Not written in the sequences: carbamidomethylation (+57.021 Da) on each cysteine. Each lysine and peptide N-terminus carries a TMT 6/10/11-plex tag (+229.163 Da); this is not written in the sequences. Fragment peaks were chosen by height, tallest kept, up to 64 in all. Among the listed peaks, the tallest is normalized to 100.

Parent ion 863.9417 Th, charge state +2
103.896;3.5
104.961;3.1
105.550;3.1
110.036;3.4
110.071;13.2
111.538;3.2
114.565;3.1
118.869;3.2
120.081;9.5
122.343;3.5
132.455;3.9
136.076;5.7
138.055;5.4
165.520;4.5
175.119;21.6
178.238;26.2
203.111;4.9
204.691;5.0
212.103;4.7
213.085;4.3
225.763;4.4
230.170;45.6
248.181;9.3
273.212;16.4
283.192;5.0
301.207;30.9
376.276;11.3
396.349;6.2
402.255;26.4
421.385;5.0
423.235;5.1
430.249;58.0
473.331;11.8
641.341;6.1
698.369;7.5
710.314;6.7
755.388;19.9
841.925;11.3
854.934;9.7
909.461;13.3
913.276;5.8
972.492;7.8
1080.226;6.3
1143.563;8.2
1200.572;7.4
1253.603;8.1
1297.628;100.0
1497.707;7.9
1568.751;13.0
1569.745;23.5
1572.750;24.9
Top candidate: AEPGGGGPGFTFTFR
Estimated confidence: 99%
PTMs: only the fixed ones
Calculated monoisotopic mass: 1725.8678 Da
Intensity explained: 61%
Protein's organism: Felis catus
Stretches of unproven order: P8-G9, F10-F12, T13-F14
Peak labels: imm F (120.081); y1 (175.119); internal PGG (212.103); tag ion (230.170); a1 (273.212); b1 (301.207); a2 (402.255); y3 (423.235); b2 (430.249); b5 (641.341); b6 (698.369); b7 (755.388); parent-H2O(2+) (854.934); b9 (909.461); y8 (972.492); y11 (1143.563); y12 (1200.572); y13 (1297.628)

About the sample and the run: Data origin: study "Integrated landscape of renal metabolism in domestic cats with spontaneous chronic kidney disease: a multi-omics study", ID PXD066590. Species of origin: Felis catus. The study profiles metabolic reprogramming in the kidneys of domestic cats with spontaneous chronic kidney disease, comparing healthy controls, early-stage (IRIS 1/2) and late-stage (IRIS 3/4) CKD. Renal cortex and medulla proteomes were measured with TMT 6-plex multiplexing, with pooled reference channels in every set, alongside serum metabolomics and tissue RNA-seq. Sample conditions: material: kidney medulla. Proteins were digested with trypsin. MS/MS acquired on Orbitrap Fusion Lumos.